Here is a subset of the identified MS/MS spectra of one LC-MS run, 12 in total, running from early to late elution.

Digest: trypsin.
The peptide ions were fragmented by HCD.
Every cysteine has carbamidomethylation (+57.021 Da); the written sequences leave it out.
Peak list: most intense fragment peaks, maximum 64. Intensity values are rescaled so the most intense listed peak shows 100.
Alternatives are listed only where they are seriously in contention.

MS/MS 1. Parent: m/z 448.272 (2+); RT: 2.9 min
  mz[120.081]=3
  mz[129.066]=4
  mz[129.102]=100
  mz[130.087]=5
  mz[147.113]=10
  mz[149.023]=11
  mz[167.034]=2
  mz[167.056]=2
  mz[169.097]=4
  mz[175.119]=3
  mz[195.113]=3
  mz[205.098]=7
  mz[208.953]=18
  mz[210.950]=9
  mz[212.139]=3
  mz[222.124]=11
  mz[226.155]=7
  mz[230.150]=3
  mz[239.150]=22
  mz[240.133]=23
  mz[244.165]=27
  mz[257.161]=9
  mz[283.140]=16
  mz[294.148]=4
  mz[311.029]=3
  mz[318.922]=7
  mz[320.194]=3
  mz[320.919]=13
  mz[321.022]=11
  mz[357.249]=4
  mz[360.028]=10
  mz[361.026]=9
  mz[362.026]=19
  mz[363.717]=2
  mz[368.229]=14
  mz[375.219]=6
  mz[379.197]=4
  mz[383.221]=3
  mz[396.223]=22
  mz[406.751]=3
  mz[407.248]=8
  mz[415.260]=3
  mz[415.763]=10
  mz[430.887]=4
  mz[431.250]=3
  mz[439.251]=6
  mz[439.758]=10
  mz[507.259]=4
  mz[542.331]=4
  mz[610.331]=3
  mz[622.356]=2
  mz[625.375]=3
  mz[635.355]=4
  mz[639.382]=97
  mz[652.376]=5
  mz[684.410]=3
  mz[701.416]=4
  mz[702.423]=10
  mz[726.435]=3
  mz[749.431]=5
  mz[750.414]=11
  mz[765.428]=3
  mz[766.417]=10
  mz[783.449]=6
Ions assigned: y1 (147.113); y2 (244.165); y3 (357.249); y5 (542.331); y6 (639.382); y6^2 (320.194); b2 (257.161); b6 (652.376); b7 (749.431); b7^2 (375.219); y1-H2O (129.102); y1-NH3 (130.087); y2-H2O (226.155); y6-NH3 (622.356); y7-NH3 (750.414); b2-H2O (239.150); b2-NH3 (240.133); b6-NH3 (635.355); parent-NH3^2 (439.758); int(PAN) (283.140); int(PANL) (396.223)
Ranking:
1) KQPANLPK (99%)
Formula: C40H70N12O11
Monoisotopic mass: 894.5287 Da
Intensity explained: 59%

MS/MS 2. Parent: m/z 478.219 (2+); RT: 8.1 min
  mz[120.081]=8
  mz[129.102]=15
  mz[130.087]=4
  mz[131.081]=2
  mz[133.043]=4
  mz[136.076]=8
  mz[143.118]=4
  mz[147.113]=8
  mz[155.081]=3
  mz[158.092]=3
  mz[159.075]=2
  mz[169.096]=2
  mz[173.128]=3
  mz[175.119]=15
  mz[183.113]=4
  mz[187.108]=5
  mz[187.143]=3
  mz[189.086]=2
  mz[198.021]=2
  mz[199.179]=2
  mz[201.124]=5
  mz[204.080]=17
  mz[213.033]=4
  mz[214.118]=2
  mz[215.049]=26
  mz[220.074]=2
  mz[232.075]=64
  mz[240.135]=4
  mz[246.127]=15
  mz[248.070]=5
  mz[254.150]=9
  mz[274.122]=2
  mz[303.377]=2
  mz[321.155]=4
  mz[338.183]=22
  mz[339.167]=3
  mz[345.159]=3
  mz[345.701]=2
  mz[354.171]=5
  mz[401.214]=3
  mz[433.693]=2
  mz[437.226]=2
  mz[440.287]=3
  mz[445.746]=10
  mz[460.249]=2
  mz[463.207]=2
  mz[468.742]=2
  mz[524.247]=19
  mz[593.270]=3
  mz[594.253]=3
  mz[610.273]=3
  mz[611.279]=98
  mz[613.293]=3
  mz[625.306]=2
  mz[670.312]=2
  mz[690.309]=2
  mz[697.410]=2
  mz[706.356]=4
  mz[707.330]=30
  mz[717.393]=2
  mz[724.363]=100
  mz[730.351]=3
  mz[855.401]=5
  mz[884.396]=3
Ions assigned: y1 (175.119); y2 (338.183); y4 (524.247); y5 (611.279); y6 (724.363); y7 (884.396); b2 (232.075); b3 (345.159); y1-NH3 (158.092); y2-NH3 (321.155); y5-H2O (593.270); y5-NH3 (594.253); y6-H2O (706.356); y6-NH3 (707.330); y6-NH3^2 (354.171); y7-H2O^2 (433.693); a2 (204.080); int(IS-CO) (173.128); int(IS-H2O) (183.113); int(IS) (201.124); int(CI-CO) (246.127); int(CI) (274.122); C(cam) immonium (133.043); Y immonium (136.076)
Ranking:
1) ACISGEYR (99%)
Formula: C39H62N12O14S
Monoisotopic mass: 954.4229 Da
Intensity explained: 72%

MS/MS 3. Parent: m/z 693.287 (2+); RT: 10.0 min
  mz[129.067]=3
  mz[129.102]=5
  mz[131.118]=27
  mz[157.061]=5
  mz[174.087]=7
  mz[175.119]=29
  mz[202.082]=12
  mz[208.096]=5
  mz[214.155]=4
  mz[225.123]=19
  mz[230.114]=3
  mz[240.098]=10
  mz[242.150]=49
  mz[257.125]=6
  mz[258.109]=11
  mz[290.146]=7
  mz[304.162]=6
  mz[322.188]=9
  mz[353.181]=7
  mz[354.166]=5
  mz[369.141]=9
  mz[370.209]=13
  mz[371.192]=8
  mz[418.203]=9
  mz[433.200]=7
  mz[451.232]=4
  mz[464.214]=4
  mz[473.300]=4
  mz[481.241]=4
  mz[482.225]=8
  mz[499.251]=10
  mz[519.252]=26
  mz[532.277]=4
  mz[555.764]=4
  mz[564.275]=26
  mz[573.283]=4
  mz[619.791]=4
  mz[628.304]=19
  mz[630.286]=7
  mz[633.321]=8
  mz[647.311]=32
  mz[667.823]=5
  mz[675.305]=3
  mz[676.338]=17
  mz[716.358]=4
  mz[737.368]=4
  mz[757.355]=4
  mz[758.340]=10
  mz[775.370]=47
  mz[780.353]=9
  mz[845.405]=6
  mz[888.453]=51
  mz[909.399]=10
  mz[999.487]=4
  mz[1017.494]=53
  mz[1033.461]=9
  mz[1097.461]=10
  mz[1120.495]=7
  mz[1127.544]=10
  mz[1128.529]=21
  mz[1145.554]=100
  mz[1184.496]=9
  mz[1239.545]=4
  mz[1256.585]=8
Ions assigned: y1 (175.119); y2 (304.162); y3 (433.200); y4 (532.277); y5 (633.321); y6 (780.353); y7 (909.399); y9 (1097.461); y10 (1184.496); b2 (202.082); y6-CH4SO (716.358); y7-CH4SO (845.405); y9-CH4SO (1033.461); y10-CH4SO (1120.495); a2 (174.087)
Ranking:
1) NSSGMEM(+15.99)TVEER (90%)
Formula: C52H88N16O24S2
Monoisotopic mass: 1384.5599 Da
Intensity explained: 16%

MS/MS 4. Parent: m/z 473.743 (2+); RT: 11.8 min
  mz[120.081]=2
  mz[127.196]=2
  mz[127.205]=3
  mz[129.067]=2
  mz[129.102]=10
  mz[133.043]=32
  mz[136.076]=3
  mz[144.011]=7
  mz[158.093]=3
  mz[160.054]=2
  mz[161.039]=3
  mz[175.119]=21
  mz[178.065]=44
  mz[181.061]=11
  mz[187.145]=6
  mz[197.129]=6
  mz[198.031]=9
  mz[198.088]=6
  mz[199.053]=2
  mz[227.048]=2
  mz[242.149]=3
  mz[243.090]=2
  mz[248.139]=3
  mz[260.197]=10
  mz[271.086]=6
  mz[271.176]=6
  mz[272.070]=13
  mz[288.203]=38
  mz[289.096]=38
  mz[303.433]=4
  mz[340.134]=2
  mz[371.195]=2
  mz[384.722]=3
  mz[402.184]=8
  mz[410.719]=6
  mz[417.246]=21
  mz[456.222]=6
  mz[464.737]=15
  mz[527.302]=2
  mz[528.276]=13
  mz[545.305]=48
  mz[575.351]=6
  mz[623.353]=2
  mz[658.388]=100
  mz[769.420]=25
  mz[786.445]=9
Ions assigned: y1 (175.119); y2 (288.203); y3 (417.246); y4 (545.305); y5 (658.388); y6 (786.445); b2 (289.096); b3 (402.184); y1-NH3 (158.093); y2-NH3 (271.176); y4-NH3 (528.276); y6-NH3 (769.420); y6-H2O^2 (384.722); b2-H2O (271.086); b2-NH3 (272.070); a1 (133.043); parent-H2O^2 (464.737); int(QL) (242.149); int(LQE) (371.195)
Ranking:
1) CQLQEIR (99%)
Formula: C38H67N13O13S
Monoisotopic mass: 945.4702 Da
Intensity explained: 71%

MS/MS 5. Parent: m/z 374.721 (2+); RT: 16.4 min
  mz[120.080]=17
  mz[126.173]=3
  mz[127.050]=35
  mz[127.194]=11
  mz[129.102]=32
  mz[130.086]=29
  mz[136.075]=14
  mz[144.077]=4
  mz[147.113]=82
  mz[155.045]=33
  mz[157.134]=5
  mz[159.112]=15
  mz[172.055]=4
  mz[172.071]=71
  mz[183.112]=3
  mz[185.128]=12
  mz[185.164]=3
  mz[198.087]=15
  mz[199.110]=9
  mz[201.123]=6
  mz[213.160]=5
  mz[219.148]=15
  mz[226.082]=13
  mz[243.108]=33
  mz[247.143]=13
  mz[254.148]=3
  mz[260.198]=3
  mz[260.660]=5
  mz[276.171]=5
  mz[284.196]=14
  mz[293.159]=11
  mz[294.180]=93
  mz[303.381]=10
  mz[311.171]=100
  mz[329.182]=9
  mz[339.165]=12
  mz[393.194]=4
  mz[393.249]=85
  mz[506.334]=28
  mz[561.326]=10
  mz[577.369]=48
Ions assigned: y1 (147.113); y2 (294.180); y3 (393.249); y4 (506.334); y5 (577.369); b2 (172.071); b3 (243.108); y1-H2O (129.102); y1-NH3 (130.086); y2-H2O (276.171); b2-NH3 (155.045); b3-NH3 (226.082); b4-NH3 (339.165); a2 (144.077); int(AI-CO) (157.134); int(AI) (185.128); int(IV-CO) (185.164); int(IV) (213.160); int(VF-CO) (219.148); int(VF) (247.143); int(AIV) (284.196); F immonium (120.080)
Ranking:
1) GNAIVFK (99%)
Formula: C35H57N9O9
Monoisotopic mass: 747.4279 Da
Intensity explained: 71%

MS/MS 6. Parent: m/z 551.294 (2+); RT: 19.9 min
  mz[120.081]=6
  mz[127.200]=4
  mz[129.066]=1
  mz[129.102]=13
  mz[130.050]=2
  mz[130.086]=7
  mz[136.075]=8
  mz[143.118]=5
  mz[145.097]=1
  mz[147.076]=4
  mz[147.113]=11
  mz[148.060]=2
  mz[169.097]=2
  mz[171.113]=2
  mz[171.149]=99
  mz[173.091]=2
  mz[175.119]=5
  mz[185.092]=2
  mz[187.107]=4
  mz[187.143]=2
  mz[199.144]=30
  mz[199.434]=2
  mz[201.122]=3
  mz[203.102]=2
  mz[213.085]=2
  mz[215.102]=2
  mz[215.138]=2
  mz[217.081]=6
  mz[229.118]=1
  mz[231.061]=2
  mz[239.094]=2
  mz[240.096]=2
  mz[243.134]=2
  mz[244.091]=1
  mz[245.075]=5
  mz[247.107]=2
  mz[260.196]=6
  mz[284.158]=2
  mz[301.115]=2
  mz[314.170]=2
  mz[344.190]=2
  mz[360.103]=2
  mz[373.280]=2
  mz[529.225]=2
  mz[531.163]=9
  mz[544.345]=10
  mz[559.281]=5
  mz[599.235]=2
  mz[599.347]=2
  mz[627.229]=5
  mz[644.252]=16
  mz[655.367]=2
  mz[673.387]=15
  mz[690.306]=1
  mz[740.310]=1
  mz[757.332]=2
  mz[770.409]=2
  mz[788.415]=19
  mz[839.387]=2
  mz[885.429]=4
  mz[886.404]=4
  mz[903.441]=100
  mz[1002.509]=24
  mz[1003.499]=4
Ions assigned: y1 (147.113); y2 (260.196); y3 (373.280); y5 (544.345); y6 (673.387); y7 (788.415); y8 (903.441); y9 (1002.509); b2 (199.144); b3 (314.170); y1-H2O (129.102); y1-NH3 (130.086); y7-H2O (770.409); y8-H2O (885.429); a2 (171.149); int(VD-CO) (187.107); int(VD) (215.102); int(DE-CO) (217.081); int(DD) (231.061); int(DE) (245.075); int(EGN) (301.115); int(DDE) (360.103)
Ranking:
1) VVDDEGNIIK (99%)
Formula: C47H80N12O18
Monoisotopic mass: 1100.5714 Da
Intensity explained: 73%

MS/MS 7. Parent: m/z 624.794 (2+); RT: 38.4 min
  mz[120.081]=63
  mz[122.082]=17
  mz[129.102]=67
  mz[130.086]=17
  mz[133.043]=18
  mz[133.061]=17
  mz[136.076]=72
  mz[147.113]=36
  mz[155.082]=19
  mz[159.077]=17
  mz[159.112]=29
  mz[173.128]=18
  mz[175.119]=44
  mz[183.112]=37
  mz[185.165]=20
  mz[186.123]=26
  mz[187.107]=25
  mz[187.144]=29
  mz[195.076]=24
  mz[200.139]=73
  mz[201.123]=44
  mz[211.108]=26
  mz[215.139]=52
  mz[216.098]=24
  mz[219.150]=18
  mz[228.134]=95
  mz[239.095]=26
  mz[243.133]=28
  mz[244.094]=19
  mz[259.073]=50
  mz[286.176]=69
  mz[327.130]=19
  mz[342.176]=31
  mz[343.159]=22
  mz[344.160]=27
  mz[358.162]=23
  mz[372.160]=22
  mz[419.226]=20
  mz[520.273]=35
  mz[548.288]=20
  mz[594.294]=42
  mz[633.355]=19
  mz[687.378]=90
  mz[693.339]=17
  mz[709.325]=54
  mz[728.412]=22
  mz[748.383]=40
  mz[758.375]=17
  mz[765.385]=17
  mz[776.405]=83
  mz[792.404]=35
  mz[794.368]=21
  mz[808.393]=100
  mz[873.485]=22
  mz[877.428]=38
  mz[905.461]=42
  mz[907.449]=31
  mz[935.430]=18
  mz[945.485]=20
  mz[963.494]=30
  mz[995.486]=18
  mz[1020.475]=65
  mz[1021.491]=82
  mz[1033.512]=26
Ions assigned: y1 (147.113); y4 (419.226); y5 (520.273); y6 (633.355); y7 (748.383); y8 (877.428); b2 (259.073); b3 (372.160); y1-H2O (129.102); y1-NH3 (130.086); b2-CH4SO (195.076); a3 (344.160)
Ranking:
1) (-17.03)-QM(+15.99)IEDLTGNTK (90%)
Formula: C51H85N13O21S
Monoisotopic mass: 1247.5704 Da
Intensity explained: 17%

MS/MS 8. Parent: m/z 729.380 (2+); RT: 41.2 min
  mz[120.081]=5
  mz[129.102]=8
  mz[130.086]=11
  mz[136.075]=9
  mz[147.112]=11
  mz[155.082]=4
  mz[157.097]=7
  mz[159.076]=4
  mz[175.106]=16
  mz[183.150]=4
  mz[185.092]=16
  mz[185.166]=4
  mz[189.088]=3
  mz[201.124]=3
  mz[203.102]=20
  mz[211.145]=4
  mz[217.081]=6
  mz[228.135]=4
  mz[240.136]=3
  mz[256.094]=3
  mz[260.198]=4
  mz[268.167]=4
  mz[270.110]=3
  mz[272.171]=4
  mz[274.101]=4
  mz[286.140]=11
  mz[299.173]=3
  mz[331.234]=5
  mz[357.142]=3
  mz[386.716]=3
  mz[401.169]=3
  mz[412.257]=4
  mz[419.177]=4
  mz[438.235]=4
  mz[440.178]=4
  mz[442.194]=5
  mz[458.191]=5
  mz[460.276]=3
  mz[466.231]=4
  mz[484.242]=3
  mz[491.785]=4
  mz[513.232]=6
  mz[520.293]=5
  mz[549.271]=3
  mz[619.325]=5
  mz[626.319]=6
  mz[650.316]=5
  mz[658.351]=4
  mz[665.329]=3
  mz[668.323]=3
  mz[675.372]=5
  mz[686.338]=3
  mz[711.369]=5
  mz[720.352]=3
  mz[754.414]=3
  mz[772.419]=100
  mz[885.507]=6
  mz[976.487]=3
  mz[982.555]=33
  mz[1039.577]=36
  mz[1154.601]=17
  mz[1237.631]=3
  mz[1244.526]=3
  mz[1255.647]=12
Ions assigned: y1 (147.112); y2 (260.198); y3 (331.234); y4 (460.276); y6 (675.372); y7 (772.419); y7^2 (386.716); y8 (885.507); y9 (982.555); y9^2 (491.785); y10 (1039.577); y10^2 (520.293); y11 (1154.601); y12 (1255.647); b2 (203.102); b4 (419.177); b7 (686.338); y1-H2O (129.102); y1-NH3 (130.086); y7-H2O (754.414); y12-H2O (1237.631); y12-H2O^2 (619.325); b2-H2O (185.092); b3-H2O (286.140); b4-H2O (401.169); b5-H2O (458.191); b7-H2O (668.323); a2 (175.106); int(GP) (155.082); int(PL-CO) (183.150); int(TD-CO) (189.088); int(PL) (211.145); int(TD) (217.081); int(TDG-H2O) (256.094); int(GPL) (268.167); int(DGP) (270.110); int(TDG) (274.101); int(PSQE) (442.194); int(PSQEA) (513.232)
Ranking:
1) TTTDGPLPSQEALK (99%)
Formula: C62H104N16O24
Monoisotopic mass: 1456.7409 Da
Intensity explained: 80%

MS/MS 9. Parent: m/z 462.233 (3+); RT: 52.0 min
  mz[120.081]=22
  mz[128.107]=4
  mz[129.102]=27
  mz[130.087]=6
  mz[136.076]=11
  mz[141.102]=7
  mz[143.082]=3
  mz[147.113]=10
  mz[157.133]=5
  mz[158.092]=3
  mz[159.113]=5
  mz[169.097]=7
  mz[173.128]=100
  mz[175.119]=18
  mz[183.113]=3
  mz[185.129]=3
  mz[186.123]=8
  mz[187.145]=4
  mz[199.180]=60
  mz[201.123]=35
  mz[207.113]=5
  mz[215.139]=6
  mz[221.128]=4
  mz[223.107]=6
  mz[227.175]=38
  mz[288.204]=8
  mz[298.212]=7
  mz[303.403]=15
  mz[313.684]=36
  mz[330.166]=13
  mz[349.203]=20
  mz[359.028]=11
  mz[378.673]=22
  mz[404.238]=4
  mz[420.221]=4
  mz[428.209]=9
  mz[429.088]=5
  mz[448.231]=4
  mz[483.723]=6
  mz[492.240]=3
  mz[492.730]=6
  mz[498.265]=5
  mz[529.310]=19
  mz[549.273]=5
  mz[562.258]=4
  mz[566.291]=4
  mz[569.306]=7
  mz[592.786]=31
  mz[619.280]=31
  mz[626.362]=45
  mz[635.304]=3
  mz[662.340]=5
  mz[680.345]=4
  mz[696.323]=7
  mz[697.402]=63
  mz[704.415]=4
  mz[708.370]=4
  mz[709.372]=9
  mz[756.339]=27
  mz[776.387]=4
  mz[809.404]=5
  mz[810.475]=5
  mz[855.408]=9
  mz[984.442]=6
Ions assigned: y1 (175.119); y5 (562.258); y6 (619.280); y7 (756.339); y7^2 (378.673); y8 (855.408); y8^2 (428.209); y9 (984.442); y9^2 (492.730); y10^2 (549.273); y11^2 (592.786); b2 (201.123); y1-NH3 (158.092); y9-H2O^2 (483.723); b2-H2O (183.113); a2 (173.128); int(SLE) (330.166)
Ranking:
1) TVSLEVHGSNADR (99%)
Formula: C56H93N19O22
Monoisotopic mass: 1383.6743 Da
Intensity explained: 37%

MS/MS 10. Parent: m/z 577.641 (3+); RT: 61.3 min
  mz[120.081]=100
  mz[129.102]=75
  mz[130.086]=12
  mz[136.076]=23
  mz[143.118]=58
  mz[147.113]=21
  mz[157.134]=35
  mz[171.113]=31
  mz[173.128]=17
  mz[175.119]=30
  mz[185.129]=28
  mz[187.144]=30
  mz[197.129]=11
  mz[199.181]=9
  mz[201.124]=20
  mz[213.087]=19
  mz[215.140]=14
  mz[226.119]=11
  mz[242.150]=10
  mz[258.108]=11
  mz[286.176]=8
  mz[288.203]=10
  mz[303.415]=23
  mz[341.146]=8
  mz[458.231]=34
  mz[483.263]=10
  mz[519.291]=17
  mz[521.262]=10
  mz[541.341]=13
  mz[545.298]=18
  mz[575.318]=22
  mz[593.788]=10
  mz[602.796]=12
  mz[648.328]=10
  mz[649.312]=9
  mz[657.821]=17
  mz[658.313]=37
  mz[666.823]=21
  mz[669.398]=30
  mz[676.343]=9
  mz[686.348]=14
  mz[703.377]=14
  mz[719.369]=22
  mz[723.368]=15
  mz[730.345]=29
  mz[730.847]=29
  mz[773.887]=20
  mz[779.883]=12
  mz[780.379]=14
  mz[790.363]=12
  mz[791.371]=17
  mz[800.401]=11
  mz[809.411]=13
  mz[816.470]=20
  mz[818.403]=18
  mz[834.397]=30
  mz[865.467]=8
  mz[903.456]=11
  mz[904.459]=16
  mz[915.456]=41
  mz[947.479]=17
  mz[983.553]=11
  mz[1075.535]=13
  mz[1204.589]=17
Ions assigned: y1 (175.119); y4 (519.291); y5 (648.328); y6 (719.369); y7 (834.397); y8 (947.479); y9 (1075.535); y10 (1204.589); y10^2 (602.796); y11^2 (666.823); y12^2 (723.368); y13^2 (773.887); y14^2 (809.411); b2 (185.129); b3 (286.176); y10-H2O^2 (593.788); y11-H2O^2 (657.821); y11-NH3^2 (658.313); y14-H2O^2 (800.401); a2 (157.134)
Ranking:
1) LATLQEQLDAESKER (90%)
Formula: C72H123N21O28
Monoisotopic mass: 1729.8846 Da
Intensity explained: 29%

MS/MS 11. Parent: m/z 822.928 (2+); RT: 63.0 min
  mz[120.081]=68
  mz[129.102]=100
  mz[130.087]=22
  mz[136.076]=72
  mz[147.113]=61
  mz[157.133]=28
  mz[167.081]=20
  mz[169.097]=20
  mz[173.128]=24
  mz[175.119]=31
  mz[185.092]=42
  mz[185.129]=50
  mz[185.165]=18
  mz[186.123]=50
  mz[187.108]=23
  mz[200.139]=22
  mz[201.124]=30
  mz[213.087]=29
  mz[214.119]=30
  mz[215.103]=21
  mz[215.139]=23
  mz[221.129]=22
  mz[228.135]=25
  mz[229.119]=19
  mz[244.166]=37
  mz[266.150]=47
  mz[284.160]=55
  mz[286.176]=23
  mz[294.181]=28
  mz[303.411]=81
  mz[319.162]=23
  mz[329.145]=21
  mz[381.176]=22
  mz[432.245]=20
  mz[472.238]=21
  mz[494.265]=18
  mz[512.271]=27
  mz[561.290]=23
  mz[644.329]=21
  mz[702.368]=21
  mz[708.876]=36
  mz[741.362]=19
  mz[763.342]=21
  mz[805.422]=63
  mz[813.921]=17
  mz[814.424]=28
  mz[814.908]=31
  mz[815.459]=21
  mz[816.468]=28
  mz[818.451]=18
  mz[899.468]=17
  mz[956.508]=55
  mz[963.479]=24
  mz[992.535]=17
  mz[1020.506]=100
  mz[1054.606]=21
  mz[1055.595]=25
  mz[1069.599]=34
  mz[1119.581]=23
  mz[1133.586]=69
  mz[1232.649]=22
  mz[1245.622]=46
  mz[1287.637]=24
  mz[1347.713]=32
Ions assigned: y1 (147.113); y3 (319.162); y4 (432.245); y5 (561.290); y9 (963.479); y10 (1020.506); y11 (1133.586); y12 (1232.649); y14^2 (708.876); b2 (229.119); b5 (512.271); y1-H2O (129.102); y1-NH3 (130.087); y10-CH4SO (956.508); b5-H2O (494.265); a2 (201.124); parent-H2O^2 (813.921); parent-NH3^2 (814.424); int(IGG) (228.135); int(PSV-H2O) (266.150); int(PSV) (284.160)
Ranking:
1) IDPSVIGGM(+15.99)VVEIGDK (99%)
Formula: C71H121N17O25S
Monoisotopic mass: 1643.8440 Da
Intensity explained: 39%

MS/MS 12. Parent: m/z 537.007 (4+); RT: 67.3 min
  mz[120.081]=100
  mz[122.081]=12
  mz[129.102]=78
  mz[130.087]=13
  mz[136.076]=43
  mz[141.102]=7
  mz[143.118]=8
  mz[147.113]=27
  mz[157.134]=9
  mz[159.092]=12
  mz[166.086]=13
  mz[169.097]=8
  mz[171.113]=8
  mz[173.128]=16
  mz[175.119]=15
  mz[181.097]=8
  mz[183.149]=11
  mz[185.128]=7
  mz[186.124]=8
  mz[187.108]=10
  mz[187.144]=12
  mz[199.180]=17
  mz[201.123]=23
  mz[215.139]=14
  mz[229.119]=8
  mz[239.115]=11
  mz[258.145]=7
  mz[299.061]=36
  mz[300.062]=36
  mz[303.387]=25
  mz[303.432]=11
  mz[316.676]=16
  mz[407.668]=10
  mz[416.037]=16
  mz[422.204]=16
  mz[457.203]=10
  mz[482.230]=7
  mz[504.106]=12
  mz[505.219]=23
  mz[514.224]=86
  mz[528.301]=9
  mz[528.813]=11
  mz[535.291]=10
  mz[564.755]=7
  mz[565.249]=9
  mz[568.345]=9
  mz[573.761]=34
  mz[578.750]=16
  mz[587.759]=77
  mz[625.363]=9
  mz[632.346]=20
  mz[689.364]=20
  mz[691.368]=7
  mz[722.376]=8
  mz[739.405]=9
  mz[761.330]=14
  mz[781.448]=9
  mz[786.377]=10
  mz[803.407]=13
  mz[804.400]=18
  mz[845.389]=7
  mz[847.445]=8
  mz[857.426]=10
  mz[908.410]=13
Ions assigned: y1 (147.113); y3 (422.204); y4 (535.291); y5 (632.346); y5^2 (316.676); y6 (689.364); y7 (803.407); b2 (239.115); b7^2 (407.668); b8^2 (457.203); b9^2 (514.224); b10^2 (587.759); y1-H2O (129.102); y1-NH3 (130.087); y2-NH3 (258.145); y5-CH4SO (568.345); y6-CH4SO (625.363); y7-CH4SO (739.405); y7-NH3 (786.377); y8-NH3 (857.426); b10-H2O^2 (578.750); int(PA-CO) (141.102); int(PA) (169.097); F immonium (120.081)
Ranking:
1) HTSM(+15.99)FHGVNFPANGPIM(+15.99)QK (99%)
Formula: C94H141N27O27S2
Monoisotopic mass: 2143.9932 Da
Intensity explained: 51%